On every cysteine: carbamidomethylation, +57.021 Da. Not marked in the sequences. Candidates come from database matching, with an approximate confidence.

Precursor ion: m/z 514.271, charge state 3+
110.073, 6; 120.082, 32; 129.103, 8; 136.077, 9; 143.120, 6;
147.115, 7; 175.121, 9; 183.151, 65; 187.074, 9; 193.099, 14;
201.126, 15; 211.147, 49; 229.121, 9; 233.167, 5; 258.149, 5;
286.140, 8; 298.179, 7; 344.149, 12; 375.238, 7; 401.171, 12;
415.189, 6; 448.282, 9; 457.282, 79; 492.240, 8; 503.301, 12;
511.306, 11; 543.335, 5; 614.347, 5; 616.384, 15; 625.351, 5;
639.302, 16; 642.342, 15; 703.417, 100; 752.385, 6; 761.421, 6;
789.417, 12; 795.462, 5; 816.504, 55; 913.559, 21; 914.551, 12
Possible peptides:
1. RPVSAMFIFSEEK	90%
Bond coverage: 6 of 12
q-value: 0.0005
Source protein: Nucleolar transcription factor 1 (UBTF, P17480)
Position in protein: 409-421
Observed mass: 1539.791 Da
Order not fixed by the main ion series: R1-A5, S10-E12
Marked peaks: 147.115 (y1+), 492.240 (y4+), 639.302 (y5+), 752.385 (y6+), 511.306 (b5+), 642.342 (b6+), 789.417 (b7+), 129.103 (y1-H2O+), 258.149 (y2-H2O+), 614.347 (a6+), 761.421 (a7+), 120.082 (Imm-F)

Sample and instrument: Species of origin: Homo sapiens. Sample conditions: strain: HK-2; material: cells. Digested with trypsin. Instrument: Q Exactive, HCD.